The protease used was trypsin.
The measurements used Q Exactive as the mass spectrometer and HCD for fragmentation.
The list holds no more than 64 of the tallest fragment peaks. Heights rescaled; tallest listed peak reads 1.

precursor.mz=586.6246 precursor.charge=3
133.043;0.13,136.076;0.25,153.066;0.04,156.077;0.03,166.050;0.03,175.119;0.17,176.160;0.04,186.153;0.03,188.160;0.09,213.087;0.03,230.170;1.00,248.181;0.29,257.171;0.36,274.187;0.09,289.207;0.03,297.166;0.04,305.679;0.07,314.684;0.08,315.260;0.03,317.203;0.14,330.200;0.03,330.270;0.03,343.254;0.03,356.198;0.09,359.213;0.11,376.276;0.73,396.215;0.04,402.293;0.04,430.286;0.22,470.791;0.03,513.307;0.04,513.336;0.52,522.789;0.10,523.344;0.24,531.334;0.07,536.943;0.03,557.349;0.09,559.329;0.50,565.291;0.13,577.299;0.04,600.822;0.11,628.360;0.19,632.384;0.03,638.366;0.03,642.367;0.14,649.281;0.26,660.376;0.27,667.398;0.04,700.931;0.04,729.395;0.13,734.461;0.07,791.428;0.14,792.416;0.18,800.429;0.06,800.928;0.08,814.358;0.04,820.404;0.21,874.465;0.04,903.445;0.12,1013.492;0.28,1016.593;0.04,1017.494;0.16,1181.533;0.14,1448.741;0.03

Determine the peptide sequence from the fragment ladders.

Precursor at m/z 586.6246 and 3+, hence neutral mass 1756.852 Da.

Take water plus a proton (19.018) as the start and read the y series from the C-terminus:
y1 376.276: +357.258 = K(+229.16)
y2 513.336: +137.060 = H
y3 628.360: +115.024 = D
y4 791.428: +163.068 = Y
Subtracting the last y ion from MH+: 966.43 = a stretch that the mass alone does not identify

We read the b series from the N-terminus, starting from a proton (1.007):
b1 317.203: +316.196 = S with the terminal +229.16
b2 430.286: +113.083 = L/I
b3 559.329: +129.043 = E
b4 660.376: +101.047 = T
b5 820.404: +160.028 = C(+57.02)

Across the two ladders, b 820.404 to the complement of y 791.428: 147.03 = M(+15.99)

Result: (+229.16)-SLETC(+57.02)M(+15.99)YDHK(+229.16), 1756.853 Da (calculated). The steps do not tell L from I, so the letters chosen there are not shown by the ladders.

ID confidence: confident
Marked peaks:
133.043 → imm C(cam)
136.076 → imm Y
230.170 → cleaved tag
257.171 → y2^2
289.207 → a1
305.679 → y3-H2O^2
314.684 → y3^2
317.203 → b1
376.276 → y1
396.215 → y4^2
402.293 → a2
430.286 → b2
513.336 → y2
531.334 → a3
559.329 → b3
565.291 → precursor-CH4SO^3
628.360 → y3
632.384 → a4
642.367 → b4-H2O
660.376 → b4
791.428 → y4
792.416 → a5
820.404 → b5
874.465 → y5-CH4SO
903.445 → b6-CH4SO
1181.533 → y7-H2O